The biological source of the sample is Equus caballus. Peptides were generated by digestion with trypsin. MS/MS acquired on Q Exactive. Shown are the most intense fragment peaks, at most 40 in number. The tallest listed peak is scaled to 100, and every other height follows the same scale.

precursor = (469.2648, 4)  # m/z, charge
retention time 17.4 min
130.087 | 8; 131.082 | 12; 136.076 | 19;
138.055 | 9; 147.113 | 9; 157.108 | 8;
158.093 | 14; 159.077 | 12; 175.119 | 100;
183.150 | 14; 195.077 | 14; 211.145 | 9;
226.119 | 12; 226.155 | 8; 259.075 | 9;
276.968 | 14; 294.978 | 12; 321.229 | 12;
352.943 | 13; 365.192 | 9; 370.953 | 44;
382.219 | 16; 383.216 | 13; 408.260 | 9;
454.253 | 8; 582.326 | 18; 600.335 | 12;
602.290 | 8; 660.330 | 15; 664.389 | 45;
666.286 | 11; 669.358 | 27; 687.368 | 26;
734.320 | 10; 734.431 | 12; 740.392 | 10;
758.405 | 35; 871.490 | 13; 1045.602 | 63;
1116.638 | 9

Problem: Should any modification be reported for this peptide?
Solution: Nope.

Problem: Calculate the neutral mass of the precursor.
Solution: 1873.030 Da, which is the difference m/z − 1.00728 multiplied by 4.

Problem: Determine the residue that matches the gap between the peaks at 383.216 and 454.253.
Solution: A gap of 71.037 fits alanine (A), residue mass 71.037.

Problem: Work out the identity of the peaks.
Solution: 131.08 = int SA-CO, 157.11 = y(1)-H2O, 158.09 = y(1)-NH3, 159.08 = int SA, 175.12 = y(1), 183.15 = int PL-CO, 211.15 = int PL, 226.12 = int PQ, 226.16 = b(2), 321.23 = b(3)-H2O, 382.22 = int PQR, 383.22 = y(3), 408.26 = b(4)-H2O, 454.25 = y(4), 582.33 = b(6)-H2O, 600.34 = b(6), 664.39 = y(6), 669.36 = b(7)-H2O, 687.37 = b(7), 740.39 = b(8)-H2O, 758.41 = b(8), 1045.60 = y(9), 1116.64 = y(10)

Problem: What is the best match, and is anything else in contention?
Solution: KPLSSSSAAPQRPIAAHR, 99%